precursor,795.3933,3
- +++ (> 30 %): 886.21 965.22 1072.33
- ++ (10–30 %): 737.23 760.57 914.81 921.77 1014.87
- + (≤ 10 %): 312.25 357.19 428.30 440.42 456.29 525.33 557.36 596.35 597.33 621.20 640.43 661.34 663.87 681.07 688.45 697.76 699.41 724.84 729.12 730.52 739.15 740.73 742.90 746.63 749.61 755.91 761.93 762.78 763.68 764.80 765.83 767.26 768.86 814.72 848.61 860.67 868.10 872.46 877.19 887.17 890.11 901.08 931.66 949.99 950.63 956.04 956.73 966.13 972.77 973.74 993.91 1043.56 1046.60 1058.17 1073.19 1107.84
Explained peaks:
* 688.45 = y13^2
* 737.23 = y14^2
* 886.21 = y18^2
* 921.77 = y19^2
* 1014.87 = y21^2
* 1072.33 = y22^2
* 357.19 = b3
* 762.78 = b16^2
* 525.33 = b5-18
* 596.35 = b6-18
* 965.22 = y20^2 or b20^2
Sequence: [Carbamidomethyl]-LADVSAPSGGPPPPHSPYSGPPSR
Match confidence: 0.55
Other possibilities: LAD[Carbamidomethyl]VSAPSGGPPPPHSPYSGPPSR, 0.20

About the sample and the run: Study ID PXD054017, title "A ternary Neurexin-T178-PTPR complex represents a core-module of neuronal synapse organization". The study covers Mus musculus and Rattus norvegicus. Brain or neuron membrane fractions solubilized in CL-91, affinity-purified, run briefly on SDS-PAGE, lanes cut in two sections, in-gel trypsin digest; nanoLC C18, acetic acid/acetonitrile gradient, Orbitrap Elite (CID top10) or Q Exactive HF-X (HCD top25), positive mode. Sample conditions: material: brain membrane fraction; treatment: affinity purification with anti-RTN4R; method: Orbitrap Elite, CID top10. Protease: trypsin. Fragment m/z values are accurate only to about 0.5.